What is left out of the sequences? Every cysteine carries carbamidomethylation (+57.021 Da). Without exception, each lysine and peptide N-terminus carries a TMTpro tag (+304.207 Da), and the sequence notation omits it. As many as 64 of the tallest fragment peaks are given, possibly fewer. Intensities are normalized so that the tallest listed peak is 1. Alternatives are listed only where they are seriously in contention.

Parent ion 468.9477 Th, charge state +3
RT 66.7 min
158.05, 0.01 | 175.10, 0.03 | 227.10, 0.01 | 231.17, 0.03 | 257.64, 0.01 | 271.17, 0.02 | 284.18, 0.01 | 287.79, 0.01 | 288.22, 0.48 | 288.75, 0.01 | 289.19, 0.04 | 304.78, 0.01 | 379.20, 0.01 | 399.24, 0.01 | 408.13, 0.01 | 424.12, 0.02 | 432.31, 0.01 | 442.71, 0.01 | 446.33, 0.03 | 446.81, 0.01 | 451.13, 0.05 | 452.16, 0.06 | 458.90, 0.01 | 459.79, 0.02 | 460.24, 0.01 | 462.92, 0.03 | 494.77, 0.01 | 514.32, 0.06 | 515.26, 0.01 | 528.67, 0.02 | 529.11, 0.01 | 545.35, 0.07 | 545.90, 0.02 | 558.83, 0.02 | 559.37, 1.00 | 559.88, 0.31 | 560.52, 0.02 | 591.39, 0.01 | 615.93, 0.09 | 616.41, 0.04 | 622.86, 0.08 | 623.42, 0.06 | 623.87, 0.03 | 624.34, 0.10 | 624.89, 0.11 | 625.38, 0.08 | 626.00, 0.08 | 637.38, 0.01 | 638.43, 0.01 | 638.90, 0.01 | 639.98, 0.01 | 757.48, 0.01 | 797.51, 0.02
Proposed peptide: RFPSVPELR
Chance of being right: 99%
Lower-ranked matches: none
Chemical formula: C58[13C]7H106N16[15N]2O16
Mass error: +0.2 ppm
Share of listed intensity explained: 52%
Bond coverage: 5 of 8
Protein's organism: Streptomyces formicae
Fragment assignments: 175.10 = y1, 231.17 = b1^2, 288.22 = y2, 446.33 = b5^2, 514.32 = y4, 515.26 = y4 isotope, 559.37 = b7^2, 615.93 = b8^2, 797.51 = y7

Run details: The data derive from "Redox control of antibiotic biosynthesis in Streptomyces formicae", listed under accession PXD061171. The sample was taken from Streptomyces formicae. Digestion enzyme: trypsin. Instrument: Orbitrap Eclipse (fragmentation by CID). The fragment scans are low resolution (about ±0.5 m/z).